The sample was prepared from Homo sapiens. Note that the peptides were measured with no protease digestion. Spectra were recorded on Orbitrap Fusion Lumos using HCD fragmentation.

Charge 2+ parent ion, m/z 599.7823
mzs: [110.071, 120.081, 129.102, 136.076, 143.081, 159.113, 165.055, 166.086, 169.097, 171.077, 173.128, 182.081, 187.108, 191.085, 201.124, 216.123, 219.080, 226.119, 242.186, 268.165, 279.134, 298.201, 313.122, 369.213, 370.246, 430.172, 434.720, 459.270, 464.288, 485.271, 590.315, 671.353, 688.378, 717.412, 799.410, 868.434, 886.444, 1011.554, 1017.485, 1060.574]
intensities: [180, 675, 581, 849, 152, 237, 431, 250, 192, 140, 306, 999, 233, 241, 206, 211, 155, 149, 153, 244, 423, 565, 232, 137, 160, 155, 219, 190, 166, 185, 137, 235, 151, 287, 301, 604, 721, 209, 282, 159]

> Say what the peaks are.
136.08 = imm(Y), 182.08 = y1, 191.09 = internal SM-CO, 219.08 = internal SM, 242.19 = b2, 313.12 = y2, 370.25 = b3, 430.17 = internal QDW, 434.72 = b7-H2O(2+), 485.27 = b4, 671.35 = b5, 799.41 = b6, 868.43 = b7-H2O, 886.44 = b7, 1017.49 = b8

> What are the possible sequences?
{"KIQDWQSMY": "99%"}

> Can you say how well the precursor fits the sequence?
Computed m/z 599.7817, giving +1.0 ppm error.

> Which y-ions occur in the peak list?
y1 and y2.

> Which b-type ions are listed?
b2, b3, b4, b5, b6, b7 and b8.

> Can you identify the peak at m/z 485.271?
The identity of the m/z 485.271 peak is b4: the first 4 residues (KIQD), charge 1+.